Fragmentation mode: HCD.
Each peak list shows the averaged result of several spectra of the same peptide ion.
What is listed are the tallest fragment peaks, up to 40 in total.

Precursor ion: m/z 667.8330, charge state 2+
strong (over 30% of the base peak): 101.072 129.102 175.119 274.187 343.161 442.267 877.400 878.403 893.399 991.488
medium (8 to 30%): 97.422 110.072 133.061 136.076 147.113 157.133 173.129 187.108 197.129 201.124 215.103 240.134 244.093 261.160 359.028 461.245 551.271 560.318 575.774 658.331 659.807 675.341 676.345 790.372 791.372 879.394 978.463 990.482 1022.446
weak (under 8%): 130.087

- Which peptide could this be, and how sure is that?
  - ALKEPEN(deam)YDVR (confidence 0.99)

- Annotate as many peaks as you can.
  y1 175.119 | y2 274.187 | y7 893.399 | y8 1022.446 | y9^2 575.774 | b4 442.267 | b5-H2O^2 261.160 | a2 157.133 | Imm-Y 136.076

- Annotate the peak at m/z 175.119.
  m/z: 175.119 | Ion: y1 | Description: the last residue (R), charge 1+